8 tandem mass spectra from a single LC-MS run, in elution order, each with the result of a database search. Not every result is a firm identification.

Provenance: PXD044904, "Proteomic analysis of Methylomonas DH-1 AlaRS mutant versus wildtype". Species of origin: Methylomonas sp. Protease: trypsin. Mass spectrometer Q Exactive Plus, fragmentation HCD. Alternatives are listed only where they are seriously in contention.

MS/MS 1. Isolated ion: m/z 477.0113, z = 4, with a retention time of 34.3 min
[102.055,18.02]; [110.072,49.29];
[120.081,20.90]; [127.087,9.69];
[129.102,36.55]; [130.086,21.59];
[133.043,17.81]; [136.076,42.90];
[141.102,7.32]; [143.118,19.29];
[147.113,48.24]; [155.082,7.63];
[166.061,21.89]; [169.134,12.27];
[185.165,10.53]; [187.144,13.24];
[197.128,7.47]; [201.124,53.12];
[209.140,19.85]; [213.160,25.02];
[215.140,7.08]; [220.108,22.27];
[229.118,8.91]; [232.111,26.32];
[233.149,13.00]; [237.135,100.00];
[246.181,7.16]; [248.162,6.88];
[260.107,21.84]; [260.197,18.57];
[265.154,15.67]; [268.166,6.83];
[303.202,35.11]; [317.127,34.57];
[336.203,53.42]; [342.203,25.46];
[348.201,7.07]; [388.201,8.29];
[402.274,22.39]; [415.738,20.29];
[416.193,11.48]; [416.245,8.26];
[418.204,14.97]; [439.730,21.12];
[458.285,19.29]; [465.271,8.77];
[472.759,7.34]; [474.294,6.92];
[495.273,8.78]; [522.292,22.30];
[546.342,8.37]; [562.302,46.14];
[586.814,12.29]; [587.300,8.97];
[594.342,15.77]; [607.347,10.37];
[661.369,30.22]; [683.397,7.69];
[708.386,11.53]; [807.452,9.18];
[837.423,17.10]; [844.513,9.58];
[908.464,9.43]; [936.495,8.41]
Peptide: VHVPLHFVNEAVC[+57.0215]VGVK with an M+1 precursor, high, 99%
Fragment assignments:
| m/z | ion |
|---|---|
| 102.055 | immonium E |
| 110.072 | immonium H |
| 120.081 | immonium F |
| 129.102 | y1-H2O |
| 130.086 | y1-NH3 |
| 133.043 | immonium C(cam) |
| 147.113 | y1 |
| 169.134 | internal-VP-CO |
| 197.128 | internal-VP |
| 209.140 | a2 |
| 232.111 | internal-VC[+57.0215]-CO |
| 237.135 | b2 |
| 246.181 | y2 |
| 260.107 | internal-VC[+57.0215] |
| 303.202 | y3 |
| 317.127 | internal-C[+57.0215]VG |
| 336.203 | b3 |
| 342.203 | b6²⁺ |
| 348.201 | internal-PLH |
| 402.274 | y4 |
| 415.738 | b7²⁺ |
| 416.193 | internal-VC[+57.0215]VG |
| 465.271 | b8²⁺ |
| 495.273 | internal-PLHF |
| 522.292 | b9²⁺ |
| 546.342 | b5 |
| 562.302 | y5 |
| 586.814 | b10²⁺ |
| 594.342 | internal-PLHFV |
| 661.369 | y6 |
| 683.397 | b6 |
| 708.386 | internal-PLHFVN |

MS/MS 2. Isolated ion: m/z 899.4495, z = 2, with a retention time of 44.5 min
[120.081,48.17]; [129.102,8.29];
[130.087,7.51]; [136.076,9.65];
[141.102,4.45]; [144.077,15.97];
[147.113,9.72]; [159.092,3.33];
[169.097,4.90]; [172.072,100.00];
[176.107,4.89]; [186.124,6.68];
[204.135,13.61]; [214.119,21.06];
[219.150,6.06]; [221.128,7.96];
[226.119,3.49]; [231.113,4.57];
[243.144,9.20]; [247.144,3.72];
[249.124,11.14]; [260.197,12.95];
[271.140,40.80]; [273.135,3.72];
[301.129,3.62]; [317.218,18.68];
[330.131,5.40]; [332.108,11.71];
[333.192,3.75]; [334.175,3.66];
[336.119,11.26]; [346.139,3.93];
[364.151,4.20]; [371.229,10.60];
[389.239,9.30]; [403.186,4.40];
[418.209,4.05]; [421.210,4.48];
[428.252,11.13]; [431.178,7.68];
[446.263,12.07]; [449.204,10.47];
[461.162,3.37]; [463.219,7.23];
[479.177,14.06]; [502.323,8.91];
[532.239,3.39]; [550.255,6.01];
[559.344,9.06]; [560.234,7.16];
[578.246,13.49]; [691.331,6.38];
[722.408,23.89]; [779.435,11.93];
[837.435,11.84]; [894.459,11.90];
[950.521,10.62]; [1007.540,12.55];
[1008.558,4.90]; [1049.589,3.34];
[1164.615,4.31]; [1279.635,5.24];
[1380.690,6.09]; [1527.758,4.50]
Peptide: [+57.0215]-GGVFTDDVIDGYIELK, medium, 75%; alternatively anything else, very low, 25%
Fragment assignments:
| m/z | ion |
|---|---|
| 120.081 | immonium F |
| 129.102 | y1-H2O |
| 130.087 | y1-NH3 |
| 136.076 | immonium Y |
| 144.077 | a2 |
| 147.113 | y1 |
| 172.072 | b2 |
| 219.150 | internal-VF-CO |
| 221.128 | internal-FT-CO |
| 231.113 | internal-FT-H2O |
| 243.144 | a3 |
| 247.144 | internal-VF |
| 249.124 | internal-FT |
| 260.197 | y2 |
| 271.140 | b3 |
| 330.131 | internal-DDV |
| 332.108 | internal-TDD |
| 334.175 | internal-GYI |
| 336.119 | internal-DGY |
| 346.139 | internal-FTD-H2O |
| 364.151 | internal-FTD |
| 371.229 | y3-H2O |
| 389.239 | y3 |
| 418.209 | b4 |
| 431.178 | internal-TDDV |
| 449.204 | internal-IDGY |
| 463.219 | internal-VFTD |
| 479.177 | internal-FTDD |
| 502.323 | y4 |
| 722.408 | y6 |
| 837.435 | y7 |
| 950.521 | y8 |
| 1049.589 | y9 |
| 1164.615 | y10 |
| 1279.635 | y11 |
| 1380.690 | y12 |
| 1527.758 | y13 |

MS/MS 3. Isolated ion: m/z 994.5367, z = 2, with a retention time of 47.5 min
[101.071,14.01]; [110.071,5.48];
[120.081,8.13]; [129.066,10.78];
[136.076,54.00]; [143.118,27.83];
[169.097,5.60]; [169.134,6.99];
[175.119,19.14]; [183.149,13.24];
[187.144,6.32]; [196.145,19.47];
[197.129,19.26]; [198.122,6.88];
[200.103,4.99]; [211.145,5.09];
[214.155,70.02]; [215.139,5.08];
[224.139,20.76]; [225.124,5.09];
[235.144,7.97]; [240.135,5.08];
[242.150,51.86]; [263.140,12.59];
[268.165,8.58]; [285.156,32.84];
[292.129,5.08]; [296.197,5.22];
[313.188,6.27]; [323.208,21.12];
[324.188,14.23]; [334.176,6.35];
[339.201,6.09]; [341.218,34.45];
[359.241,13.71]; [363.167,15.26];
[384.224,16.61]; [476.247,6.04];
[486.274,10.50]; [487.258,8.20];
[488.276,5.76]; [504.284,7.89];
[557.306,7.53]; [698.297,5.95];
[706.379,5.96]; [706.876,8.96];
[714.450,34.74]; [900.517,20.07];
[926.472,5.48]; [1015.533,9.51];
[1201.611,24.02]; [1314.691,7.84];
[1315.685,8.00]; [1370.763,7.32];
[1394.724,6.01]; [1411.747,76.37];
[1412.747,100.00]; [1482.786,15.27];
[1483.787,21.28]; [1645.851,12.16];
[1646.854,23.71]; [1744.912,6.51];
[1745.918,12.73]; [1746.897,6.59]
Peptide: QIVYAPLGEDADLLEAIR with an M+2 precursor, high, 99%
Fragment assignments:
| m/z | ion |
|---|---|
| 101.071 | a1 |
| 136.076 | immonium Y |
| 169.097 | internal-AP |
| 175.119 | y1 |
| 183.149 | internal-PL-CO |
| 211.145 | internal-PL |
| 214.155 | a2 |
| 224.139 | b2-H2O |
| 225.124 | b2-NH3 |
| 235.144 | internal-VY-CO |
| 242.150 | b2 |
| 263.140 | internal-VY |
| 268.165 | internal-PLG |
| 323.208 | b3-H2O |
| 324.188 | b3-NH3 |
| 334.176 | internal-VYA |
| 339.201 | internal-APLG |
| 341.218 | b3 |
| 359.241 | y3 |
| 486.274 | b4-H2O |
| 487.258 | b4-NH3 |
| 504.284 | b4 |
| 557.306 | b5-H2O |
| 706.379 | y13²⁺ |
| 706.876 | y13²⁺ isotope |
| 714.450 | y6 |
| 900.517 | y8 |
| 1015.533 | y9 |
| 1201.611 | y11 |
| 1314.691 | y12 |
| 1315.685 | y12 isotope |
| 1394.724 | y13-NH3 |
| 1411.747 | y13 |
| 1412.747 | y13 isotope |
| 1482.786 | y14 |
| 1483.787 | y14 isotope |
| 1645.851 | y15 |
| 1646.854 | y15 isotope |
| 1744.912 | y16 |
| 1745.918 | y16 isotope |

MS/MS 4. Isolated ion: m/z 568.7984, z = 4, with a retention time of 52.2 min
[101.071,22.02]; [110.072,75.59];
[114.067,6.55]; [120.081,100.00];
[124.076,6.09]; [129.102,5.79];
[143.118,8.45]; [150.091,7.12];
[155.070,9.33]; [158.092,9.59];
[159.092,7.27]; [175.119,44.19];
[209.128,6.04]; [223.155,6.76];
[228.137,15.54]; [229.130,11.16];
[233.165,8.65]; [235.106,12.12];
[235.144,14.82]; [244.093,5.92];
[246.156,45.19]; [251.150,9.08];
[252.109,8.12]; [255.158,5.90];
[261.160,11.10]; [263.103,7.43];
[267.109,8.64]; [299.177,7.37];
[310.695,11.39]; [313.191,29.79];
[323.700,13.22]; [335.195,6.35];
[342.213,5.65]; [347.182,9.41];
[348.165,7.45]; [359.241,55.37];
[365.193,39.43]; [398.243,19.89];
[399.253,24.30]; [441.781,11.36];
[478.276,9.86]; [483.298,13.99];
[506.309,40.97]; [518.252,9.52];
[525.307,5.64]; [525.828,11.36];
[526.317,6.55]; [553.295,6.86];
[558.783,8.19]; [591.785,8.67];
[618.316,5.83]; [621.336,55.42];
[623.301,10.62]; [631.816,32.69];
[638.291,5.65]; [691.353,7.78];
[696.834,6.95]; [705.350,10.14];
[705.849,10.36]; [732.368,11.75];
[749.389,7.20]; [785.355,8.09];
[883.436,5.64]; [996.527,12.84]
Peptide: INHIFNSGLHEFLQDFIAR with an M+1 precursor, high, 99%
Fragment assignments:
| m/z | ion |
|---|---|
| 101.071 | immonium Q |
| 110.072 | immonium H |
| 120.081 | immonium F |
| 158.092 | y1-NH3 |
| 175.119 | y1 |
| 223.155 | internal-HI-CO |
| 228.137 | b2 |
| 229.130 | y2-NH3 |
| 233.165 | internal-IF-CO |
| 235.106 | internal-DF-CO |
| 244.093 | internal-QD |
| 246.156 | y2 |
| 251.150 | internal-HI |
| 252.109 | internal-NH |
| 261.160 | internal-IF |
| 263.103 | internal-DF |
| 267.109 | internal-HE |
| 342.213 | y3-NH3 |
| 347.182 | b3-H2O |
| 348.165 | b3-NH3 |
| 359.241 | y3 |
| 365.193 | b3 |
| 478.276 | b4 |
| 506.309 | y4 |
| 558.783 | b10-NH3²⁺ |
| 621.336 | y5 |
| 623.301 | b11-NH3²⁺ |
| 631.816 | b11²⁺ |
| 696.834 | b12-NH3²⁺ |
| 705.350 | b12²⁺ |
| 705.849 | b12²⁺ isotope |
| 732.368 | y6-NH3 |
| 749.389 | y6 |
| 883.436 | b8 |
| 996.527 | b9 |

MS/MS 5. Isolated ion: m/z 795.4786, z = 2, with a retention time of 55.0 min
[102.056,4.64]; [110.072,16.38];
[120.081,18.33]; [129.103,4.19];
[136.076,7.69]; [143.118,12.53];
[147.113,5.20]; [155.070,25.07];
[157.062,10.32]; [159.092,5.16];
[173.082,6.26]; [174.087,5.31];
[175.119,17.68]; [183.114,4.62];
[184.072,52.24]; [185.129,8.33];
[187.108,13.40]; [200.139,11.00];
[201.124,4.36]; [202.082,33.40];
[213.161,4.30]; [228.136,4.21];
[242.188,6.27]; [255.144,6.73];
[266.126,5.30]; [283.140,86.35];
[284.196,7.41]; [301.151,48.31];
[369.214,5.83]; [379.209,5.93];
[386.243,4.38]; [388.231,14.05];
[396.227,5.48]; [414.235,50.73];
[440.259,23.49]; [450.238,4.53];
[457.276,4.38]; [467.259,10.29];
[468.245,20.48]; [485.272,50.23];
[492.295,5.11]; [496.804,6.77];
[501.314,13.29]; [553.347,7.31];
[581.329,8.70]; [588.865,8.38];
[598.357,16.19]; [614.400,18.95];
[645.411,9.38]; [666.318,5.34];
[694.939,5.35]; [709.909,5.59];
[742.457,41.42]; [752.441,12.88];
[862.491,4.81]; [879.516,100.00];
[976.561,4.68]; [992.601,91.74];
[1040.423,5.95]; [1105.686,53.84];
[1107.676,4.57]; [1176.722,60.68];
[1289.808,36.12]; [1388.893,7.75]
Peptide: [+57.0215]-GSVLAIIHQLLGGVR, low, 60%; alternatively anything else, low, 40%
Fragment assignments:
| m/z | ion |
|---|---|
| 110.072 | immonium H |
| 174.087 | a2 |
| 175.119 | y1 |
| 184.072 | b2-H2O |
| 185.129 | internal-LA |
| 187.108 | internal-SV |
| 202.082 | b2 |
| 213.161 | internal-VL |
| 228.136 | internal-LGG |
| 266.126 | internal-HQ |
| 283.140 | b3-H2O |
| 284.196 | internal-VLA |
| 301.151 | b3 |
| 379.209 | internal-IHQ |
| 386.243 | a4 |
| 388.231 | y4 |
| 396.227 | b4-H2O |
| 414.235 | b4 |
| 440.259 | y8²⁺ |
| 457.276 | a5 |
| 467.259 | b5-H2O |
| 485.272 | b5 |
| 492.295 | internal-IIHQ |
| 496.804 | y9²⁺ |
| 501.314 | y5 |
| 553.347 | y10²⁺ |
| 588.865 | y11²⁺ |
| 598.357 | b6 |
| 614.400 | y6 |
| 645.411 | y12²⁺ |
| 694.939 | y13²⁺ |
| 742.457 | y7 |
| 862.491 | y8-NH3 |
| 879.516 | y8 |
| 976.561 | b9 |
| 992.601 | y9 |
| 1105.686 | y10 |
| 1176.722 | y11 |
| 1289.808 | y12 |

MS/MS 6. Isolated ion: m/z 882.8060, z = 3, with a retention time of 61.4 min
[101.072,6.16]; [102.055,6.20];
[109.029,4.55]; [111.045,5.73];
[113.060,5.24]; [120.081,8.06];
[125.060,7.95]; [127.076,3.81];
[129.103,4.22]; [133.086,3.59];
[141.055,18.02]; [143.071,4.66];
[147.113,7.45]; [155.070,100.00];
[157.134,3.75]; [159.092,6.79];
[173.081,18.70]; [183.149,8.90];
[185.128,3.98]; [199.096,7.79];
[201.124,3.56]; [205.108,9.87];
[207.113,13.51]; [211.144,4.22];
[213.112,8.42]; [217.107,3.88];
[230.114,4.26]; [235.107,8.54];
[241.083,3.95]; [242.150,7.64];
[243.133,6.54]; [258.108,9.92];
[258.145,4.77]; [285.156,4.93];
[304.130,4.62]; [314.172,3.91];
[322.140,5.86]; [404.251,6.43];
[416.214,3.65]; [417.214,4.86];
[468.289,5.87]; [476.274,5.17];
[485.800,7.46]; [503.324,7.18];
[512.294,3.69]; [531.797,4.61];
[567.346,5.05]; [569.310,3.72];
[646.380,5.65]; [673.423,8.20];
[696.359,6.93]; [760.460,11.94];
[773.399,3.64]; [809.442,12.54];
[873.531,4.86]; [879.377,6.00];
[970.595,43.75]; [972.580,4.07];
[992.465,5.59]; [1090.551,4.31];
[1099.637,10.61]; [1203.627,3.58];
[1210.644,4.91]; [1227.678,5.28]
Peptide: SFSLNSNEILEALQEPLSGIVSAVK with an M+1 precursor, high, 99%
Fragment assignments:
| m/z | ion |
|---|---|
| 101.072 | immonium Q |
| 102.055 | immonium E |
| 120.081 | immonium F |
| 129.103 | y1-H2O |
| 147.113 | y1 |
| 207.113 | a2 |
| 235.107 | b2 |
| 258.145 | internal-LSG |
| 304.130 | b3-H2O |
| 314.172 | internal-LEA |
| 322.140 | b3 |
| 404.251 | y4 |
| 417.214 | b4-H2O |
| 485.800 | y10²⁺ |
| 503.324 | y5 |
| 567.346 | internal-PLSGIV |
| 673.423 | y7 |
| 760.460 | y8 |
| 873.531 | y9 |
| 879.377 | b8 |
| 970.595 | y10 |
| 992.465 | b9 |
| 1099.637 | y11 |
| 1227.678 | y12 |

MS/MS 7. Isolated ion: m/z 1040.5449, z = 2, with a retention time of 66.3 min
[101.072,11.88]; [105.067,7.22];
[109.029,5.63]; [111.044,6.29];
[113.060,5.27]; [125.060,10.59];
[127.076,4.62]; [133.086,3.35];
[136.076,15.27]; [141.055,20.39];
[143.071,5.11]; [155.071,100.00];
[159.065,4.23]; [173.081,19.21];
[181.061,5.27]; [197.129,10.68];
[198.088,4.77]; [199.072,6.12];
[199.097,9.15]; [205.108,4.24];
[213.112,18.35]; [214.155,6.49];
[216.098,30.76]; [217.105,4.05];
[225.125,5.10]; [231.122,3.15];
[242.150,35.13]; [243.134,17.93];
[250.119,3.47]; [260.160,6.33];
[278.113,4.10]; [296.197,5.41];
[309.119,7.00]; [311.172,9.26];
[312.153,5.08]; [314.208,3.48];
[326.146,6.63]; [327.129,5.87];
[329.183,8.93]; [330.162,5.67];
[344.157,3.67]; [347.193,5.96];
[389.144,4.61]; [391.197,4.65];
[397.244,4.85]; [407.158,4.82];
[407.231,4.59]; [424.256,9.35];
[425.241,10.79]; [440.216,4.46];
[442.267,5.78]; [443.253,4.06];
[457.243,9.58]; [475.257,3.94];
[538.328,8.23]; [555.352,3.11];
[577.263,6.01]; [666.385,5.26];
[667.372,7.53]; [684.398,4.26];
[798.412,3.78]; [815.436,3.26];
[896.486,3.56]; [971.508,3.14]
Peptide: QLSLIEMVGLENYLQSQI with an M+2 precursor, fairly high, 85%; alternatively QLSLIEMVGLEN[+0.9840]YLQSQI with an M+1 precursor, very low, 15%
Fragment assignments for the first candidate:
| m/z | ion |
|---|---|
| 101.072 | a1 |
| 136.076 | immonium Y |
| 214.155 | a2 |
| 225.125 | b2-NH3 |
| 242.150 | b2 |
| 243.134 | y2-NH3 |
| 260.160 | y2 |
| 296.197 | internal-LSL-H2O |
| 311.172 | b3-H2O |
| 312.153 | b3-NH3 |
| 314.208 | internal-LSL |
| 326.146 | internal-QSQ-H2O |
| 329.183 | b3 |
| 344.157 | internal-QSQ |
| 347.193 | y3 |
| 389.144 | internal-ENY-H2O |
| 391.197 | internal-NYL |
| 407.158 | internal-ENY |
| 424.256 | b4-H2O |
| 425.241 | b4-NH3 |
| 442.267 | b4 |
| 443.253 | internal-SLIE |
| 457.243 | y4-H2O |
| 475.257 | y4 |
| 538.328 | b5-NH3 |
| 555.352 | b5 |
| 666.385 | b6-H2O |
| 667.372 | b6-NH3 |
| 684.398 | b6 |
| 798.412 | b7-NH3 |
| 815.436 | b7 |
| 896.486 | b8-H2O |

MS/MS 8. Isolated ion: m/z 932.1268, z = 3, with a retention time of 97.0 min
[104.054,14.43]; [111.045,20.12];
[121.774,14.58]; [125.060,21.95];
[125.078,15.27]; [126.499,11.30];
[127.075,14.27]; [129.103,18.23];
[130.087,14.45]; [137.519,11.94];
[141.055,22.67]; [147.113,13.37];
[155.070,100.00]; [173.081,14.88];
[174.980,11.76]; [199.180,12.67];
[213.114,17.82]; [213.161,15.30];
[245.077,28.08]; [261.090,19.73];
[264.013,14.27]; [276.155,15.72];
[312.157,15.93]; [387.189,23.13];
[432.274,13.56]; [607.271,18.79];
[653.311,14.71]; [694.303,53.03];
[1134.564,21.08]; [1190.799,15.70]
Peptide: EDILEAVANMTVMEIVDLISAMEEK with an M+1 precursor, fairly high, 90%
Fragment assignments:
| m/z | ion |
|---|---|
| 104.054 | immonium M |
| 129.103 | y1-H2O |
| 130.087 | y1-NH3 |
| 147.113 | y1 |
| 245.077 | b2 |
| 276.155 | y2 |
| 387.189 | y3-H2O |
| 607.271 | y5 |
| 653.311 | b6-H2O |
| 694.303 | y6 |
| 1134.564 | y10 |